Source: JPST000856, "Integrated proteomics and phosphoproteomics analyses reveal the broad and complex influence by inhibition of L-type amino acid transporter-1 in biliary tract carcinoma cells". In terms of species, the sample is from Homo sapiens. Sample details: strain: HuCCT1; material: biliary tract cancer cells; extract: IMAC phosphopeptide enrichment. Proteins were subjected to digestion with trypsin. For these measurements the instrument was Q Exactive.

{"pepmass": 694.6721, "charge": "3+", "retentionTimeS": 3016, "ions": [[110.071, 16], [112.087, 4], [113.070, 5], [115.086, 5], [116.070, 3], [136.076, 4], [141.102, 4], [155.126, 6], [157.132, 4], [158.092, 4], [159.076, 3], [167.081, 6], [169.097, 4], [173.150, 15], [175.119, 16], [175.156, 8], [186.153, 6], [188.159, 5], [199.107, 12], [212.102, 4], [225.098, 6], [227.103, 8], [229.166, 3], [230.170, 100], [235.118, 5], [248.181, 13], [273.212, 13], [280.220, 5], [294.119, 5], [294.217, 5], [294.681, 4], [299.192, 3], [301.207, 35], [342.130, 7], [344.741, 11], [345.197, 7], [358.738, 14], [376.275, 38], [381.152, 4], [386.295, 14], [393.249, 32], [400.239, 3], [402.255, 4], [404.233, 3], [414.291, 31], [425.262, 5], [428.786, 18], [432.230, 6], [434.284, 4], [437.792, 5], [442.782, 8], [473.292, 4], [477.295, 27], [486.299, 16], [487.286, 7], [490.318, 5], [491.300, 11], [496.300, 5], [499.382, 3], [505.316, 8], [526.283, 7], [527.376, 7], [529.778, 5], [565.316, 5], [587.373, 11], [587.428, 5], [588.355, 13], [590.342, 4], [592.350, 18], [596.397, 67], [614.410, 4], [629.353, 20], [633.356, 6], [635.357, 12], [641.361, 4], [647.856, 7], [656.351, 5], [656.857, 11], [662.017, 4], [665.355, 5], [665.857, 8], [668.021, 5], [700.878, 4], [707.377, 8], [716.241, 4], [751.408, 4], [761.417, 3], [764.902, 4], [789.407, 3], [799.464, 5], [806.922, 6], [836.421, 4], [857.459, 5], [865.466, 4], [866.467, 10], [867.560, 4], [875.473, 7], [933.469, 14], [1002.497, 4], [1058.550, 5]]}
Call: (tmt)-K(tmt)ES(ph)VS(ph)PEDSEK(tmt) (firm, 99%)
Mods: a TMT 6/10/11-plex tag on the N-terminus, a TMT 6/10/11-plex tag on K1, phosphorylation on S3, phosphorylation on S5 and a TMT 6/10/11-plex tag on K11 | Explained intensity: 28% | Backbone bonds with an ion: 8 of 10 | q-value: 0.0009
Peak identities: whole tag = 230.170, y1 = 376.275, b3-H3PO4++ = 393.249, y3 = 592.350, b2++ = 358.738, y6 = 933.469, y2 = 505.316, b4-H3PO4++ = 442.782, y4 = 707.377, b5-H3PO4++ = 526.283, b1 = 587.428, b1++ = 294.217, precursor-H3PO4+++ = 662.017, y5 = 836.421, y7-H3PO4 = 1002.497